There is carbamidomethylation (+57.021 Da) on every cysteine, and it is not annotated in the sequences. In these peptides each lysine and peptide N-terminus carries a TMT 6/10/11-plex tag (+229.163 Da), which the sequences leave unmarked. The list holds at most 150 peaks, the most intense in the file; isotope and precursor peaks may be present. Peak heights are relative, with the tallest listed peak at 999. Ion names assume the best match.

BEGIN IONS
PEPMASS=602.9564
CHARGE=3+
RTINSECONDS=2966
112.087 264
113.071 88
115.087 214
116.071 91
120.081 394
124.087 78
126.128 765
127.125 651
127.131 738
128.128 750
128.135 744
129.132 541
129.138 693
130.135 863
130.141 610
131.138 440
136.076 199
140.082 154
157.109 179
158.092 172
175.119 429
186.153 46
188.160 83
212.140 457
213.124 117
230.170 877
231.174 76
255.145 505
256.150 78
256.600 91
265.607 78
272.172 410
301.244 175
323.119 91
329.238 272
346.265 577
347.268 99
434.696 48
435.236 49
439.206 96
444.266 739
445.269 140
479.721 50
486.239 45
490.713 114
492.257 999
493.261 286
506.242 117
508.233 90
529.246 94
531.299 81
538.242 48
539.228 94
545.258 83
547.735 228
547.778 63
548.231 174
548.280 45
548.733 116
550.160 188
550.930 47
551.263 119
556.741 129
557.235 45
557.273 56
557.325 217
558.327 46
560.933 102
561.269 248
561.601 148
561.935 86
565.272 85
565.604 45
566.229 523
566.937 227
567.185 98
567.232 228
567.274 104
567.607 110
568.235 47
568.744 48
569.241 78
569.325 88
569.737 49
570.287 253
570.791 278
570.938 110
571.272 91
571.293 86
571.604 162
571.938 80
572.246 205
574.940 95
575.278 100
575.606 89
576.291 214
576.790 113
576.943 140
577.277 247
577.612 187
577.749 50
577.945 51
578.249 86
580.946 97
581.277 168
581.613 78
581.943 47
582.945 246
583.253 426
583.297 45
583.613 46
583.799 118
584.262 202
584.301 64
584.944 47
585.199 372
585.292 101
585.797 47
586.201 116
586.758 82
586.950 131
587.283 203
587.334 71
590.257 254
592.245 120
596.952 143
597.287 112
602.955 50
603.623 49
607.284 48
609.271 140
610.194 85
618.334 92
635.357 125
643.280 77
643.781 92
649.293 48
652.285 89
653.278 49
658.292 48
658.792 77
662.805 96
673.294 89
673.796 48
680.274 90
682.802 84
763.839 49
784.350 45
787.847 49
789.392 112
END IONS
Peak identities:
- y1, 175.12
- y2, 272.17
- y3, 435.24
- y4, 492.26
- y5²⁺, 323.12
- b1, 329.24
- b2, 444.27
- b3, 531.30
- b4, 618.33
- b6, 789.39
- y1-H2O, 157.11
- y1-NH3, 158.09
- y2-NH3, 255.15
- y9-H2O²⁺, 529.25
- y10-NH3²⁺, 586.76
- y12-H2O²⁺, 673.29
- a1, 301.24
- prec-H2O³⁺, 596.95
- prec³⁺, 602.96
- R-NH3 immonium, 112.09
- F immonium, 120.08
- Y immonium, 136.08
- whole tag, 230.17
- reporter, 126.13
- reporter, 127.13
- reporter, 127.13
- reporter, 128.13
- reporter, 128.14
- reporter, 129.13
- reporter, 129.14
- reporter, 130.14
- reporter, 130.14
- reporter, 131.14
- whole tag isotope, 231.17
- y2-NH3 isotope, 256.15
- b2 isotope, 445.27
- y4 isotope, 493.26
- prec-H2O³⁺ isotope, 597.29
- y12-H2O²⁺ isotope, 673.80
Assignment: VDSSNGFLIDGYPR with a calcium ion in place of two protons (+37.947 Da); the site is not settled 0.90
Source protein: Adenylate kinase isoenzyme 1 (Ak1, Q9R0Y5); Location: 84-97; Protein's organism: Mus musculus; Observed mass: 1805.847 Da

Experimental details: The specimen is from Mus musculus. Recorded for this sample: strain: C57BL/6 background; material: tibialis anterior muscle; health: mixed: healthy and Duchenne muscular dystrophy models; time: 80 weeks of age; multiplexed genotypes: wild type, mdx, mdx52 (3 mice each); fraction: IEF fraction 19. Protease: trypsin. The measurements used Q Exactive as the mass spectrometer and HCD for fragmentation.